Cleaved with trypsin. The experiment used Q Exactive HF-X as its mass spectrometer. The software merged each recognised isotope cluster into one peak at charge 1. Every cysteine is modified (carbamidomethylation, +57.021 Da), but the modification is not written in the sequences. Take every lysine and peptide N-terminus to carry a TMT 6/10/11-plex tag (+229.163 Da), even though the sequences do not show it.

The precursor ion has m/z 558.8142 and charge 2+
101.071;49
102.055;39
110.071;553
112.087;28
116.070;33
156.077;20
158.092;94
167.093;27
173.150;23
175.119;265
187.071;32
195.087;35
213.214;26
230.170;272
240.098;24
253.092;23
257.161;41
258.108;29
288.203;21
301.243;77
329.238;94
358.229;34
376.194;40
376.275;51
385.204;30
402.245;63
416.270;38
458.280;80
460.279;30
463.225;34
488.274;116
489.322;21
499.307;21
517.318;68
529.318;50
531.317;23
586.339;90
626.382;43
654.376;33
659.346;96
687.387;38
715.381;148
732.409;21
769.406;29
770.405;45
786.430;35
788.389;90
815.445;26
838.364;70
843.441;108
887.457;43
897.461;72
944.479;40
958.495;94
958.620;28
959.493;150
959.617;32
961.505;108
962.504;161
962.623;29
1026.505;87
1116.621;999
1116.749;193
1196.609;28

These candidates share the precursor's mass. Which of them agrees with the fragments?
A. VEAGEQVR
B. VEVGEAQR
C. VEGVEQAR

Answer: A
b and y ion matches: 10 for A, 5 for B and 5 for C.

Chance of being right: 99%
What each peak is:
- 175.12: y1
- 402.25: y3
- 659.35: y6
- 788.39: y7
- 329.24: b1
- 458.28: b2
- 529.32: b3
- 586.34: b4
- 715.38: b5
- 843.44: b6
- 158.09: y1-NH3
- 257.16: y2-NH3
- 301.24: a1
- 687.39: a5
- 815.45: a6
- 1116.62: parent
- 240.10: int(EAG-H2O)
- 258.11: int(EAG)
- 101.07: imm. Q
- 102.06: imm. E
- 112.09: imm. R-NH3
- 230.17: tag ion